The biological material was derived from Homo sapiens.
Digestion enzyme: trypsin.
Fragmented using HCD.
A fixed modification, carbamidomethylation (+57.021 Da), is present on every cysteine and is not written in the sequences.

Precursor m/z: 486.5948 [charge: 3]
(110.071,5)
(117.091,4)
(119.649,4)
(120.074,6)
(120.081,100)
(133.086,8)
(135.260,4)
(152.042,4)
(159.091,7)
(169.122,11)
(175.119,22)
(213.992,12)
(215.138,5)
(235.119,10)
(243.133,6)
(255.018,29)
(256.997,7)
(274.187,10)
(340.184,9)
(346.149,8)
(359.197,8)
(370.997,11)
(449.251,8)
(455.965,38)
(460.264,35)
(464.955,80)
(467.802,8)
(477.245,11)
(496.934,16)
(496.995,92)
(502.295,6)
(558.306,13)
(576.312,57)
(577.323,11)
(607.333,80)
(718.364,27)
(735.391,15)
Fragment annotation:
* 175.12 = y1
* 274.19 = y2
* 460.26 = y3
* 607.33 = y4
* 735.39 = y5
* 235.12 = b2
* 477.25 = b4
* 576.31 = b5
* 718.36 = y5-NH3
* 346.15 = b3-H2O
* 558.31 = b5-H2O
* 449.25 = a4
* 215.14 = EI-CO internal
* 243.13 = EI internal
* 340.18 = PEI internal
* 110.07 = imm(H)
* 120.08 = imm(F)
* 159.09 = imm(W)
First choice: HPEIVFQFWVR
How sure: 99%
Mods: none | Molecular formula: C72H100N18O15 | Matched intensity: 55% | Cleavages seen: 8 of 10 | Organism: Homo sapiens | Residues whose order the peaks leave open: H1-P2, E3-I4